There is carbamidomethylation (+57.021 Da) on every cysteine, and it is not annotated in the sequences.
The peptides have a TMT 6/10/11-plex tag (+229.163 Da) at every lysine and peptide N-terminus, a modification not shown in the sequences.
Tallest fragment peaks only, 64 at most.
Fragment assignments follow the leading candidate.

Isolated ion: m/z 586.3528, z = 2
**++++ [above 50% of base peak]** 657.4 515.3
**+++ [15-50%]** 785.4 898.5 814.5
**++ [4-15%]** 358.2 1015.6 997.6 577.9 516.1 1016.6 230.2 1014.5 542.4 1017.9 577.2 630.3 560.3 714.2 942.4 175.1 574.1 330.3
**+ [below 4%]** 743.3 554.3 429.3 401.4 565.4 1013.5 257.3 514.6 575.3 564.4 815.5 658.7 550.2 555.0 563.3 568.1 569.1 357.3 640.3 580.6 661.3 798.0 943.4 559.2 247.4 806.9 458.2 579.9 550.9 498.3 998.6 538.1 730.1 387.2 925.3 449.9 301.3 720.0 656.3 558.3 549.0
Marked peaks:
y1+	175.1
a1+	330.3
b1+	358.2
a2+	401.4
b2+	429.3
y5+	515.3
y5+ iso1	516.1
b3+	542.4
y6+	630.3
b4+	657.4
y7+	743.3
b6+	785.4
y8+	814.5
y8+ iso1	815.5
b7+	898.5
b8+	997.6
b8+ iso1	998.6
Leading candidate: QALDGAIVR, very high, 99%
Modifications: only the fixed ones
Molecular formula: C48[13C]4H91N14[15N]O15
Theoretical neutral mass: 1170.6924 Da
Error: -1.1 ppm
Bonds covered: 7 of 8
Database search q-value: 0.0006
Residues whose order the peaks leave open: G5-A6

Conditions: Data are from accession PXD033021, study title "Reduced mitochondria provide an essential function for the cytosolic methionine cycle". Sample source (organism): Paratrimastix pyriformis. Sample conditions: material: cells; tmt channels: differential centrifugation subcellular fractions (LOPIT). Protease used: trypsin. Run on Orbitrap Fusion, fragmented with CID. The fragment scans are low resolution (about ±0.5 m/z).